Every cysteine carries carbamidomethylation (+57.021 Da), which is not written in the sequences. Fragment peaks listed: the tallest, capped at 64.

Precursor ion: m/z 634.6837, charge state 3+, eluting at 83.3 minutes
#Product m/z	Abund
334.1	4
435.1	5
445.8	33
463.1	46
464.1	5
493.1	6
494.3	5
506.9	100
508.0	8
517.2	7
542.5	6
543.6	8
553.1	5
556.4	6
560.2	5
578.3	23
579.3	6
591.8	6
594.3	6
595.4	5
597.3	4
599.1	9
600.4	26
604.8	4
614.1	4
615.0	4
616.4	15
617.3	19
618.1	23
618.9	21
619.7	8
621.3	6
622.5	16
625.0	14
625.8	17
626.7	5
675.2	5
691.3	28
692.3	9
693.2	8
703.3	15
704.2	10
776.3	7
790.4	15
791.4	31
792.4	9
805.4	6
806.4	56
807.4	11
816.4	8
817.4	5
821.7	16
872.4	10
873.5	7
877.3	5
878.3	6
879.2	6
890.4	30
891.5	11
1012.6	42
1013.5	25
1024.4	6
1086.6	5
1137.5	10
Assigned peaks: y(4) 517.2 | y(5) +W 703.3 | y(6) +L 816.4 | y(8) +PV 1012.6 | y(8)++ 506.9 | y(9)++ +V 556.4 | y(14)++ 821.7 | b(5) 578.3 | b(7) +NV 791.4 | b(8) +V 890.4 | b(8)++ 445.8 | b(9)++ +P 494.3 | b(10) +V 1086.6 | b(11)++ +L 600.4 | b(5)-H2O 560.2 | b(6)-NH3 675.2 | b(8)-H2O 872.4 | b(5) 13C 579.3 | b(7) 13C 792.4 | y(6) 13C 817.4 | b(8)-H2O 13C 873.5 | b(8) 13C 891.5 | y(8) 13C 1013.5
Rank 1: IFSTENVVPVLWEQLK
Probability: 0.99
PTMs: none | Monoisotopic mass: 1901.0299 Da | Matched intensity: 48% | Neutral mass: 1901.029 Da | Residues whose order the peaks leave open: I1-F2, S3-E5, N6-V7, E13-K16

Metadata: The peptides result from digestion with trypsin. The spectra were recorded with CID fragmentation. Fragment tolerance: 0.5 m/z.